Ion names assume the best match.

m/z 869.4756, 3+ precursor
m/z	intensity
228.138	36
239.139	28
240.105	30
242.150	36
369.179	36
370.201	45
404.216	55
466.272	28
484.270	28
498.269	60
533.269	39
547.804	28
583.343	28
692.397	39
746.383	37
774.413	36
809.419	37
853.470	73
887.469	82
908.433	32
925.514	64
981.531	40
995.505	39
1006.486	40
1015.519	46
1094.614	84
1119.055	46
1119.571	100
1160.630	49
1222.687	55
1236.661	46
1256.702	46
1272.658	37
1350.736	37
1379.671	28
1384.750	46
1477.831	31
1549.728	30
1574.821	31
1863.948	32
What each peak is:
y3	404.216
y6	774.413
y7	887.469
y10	1256.702
y11	1384.750
b2	242.150
b4	484.270
b7	853.470
b8	981.531
b9	1094.614
b10	1222.687
b11	1350.736
b4-18	466.272
int(QIQQ)	498.269
Suggested sequence: LQLEQIQQLQQQLQLQLEEQK, probability 99%
Elemental formula: C113H192N32O38 | Monoisotopic mass: 2605.4075 Da | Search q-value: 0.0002 | Taxon: Mus musculus | Observed mass: 2605.405 Da | Residues whose order the peaks leave open: L1-Q2, L3-E4, Q5-Q7, Q12-Q14, Q16-E18, E19-K21

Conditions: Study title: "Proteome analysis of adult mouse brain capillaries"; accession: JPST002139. organism=Mus musculus. Peptides were produced with trypsin as the protease. Spectra were acquired on TripleTOF 5600.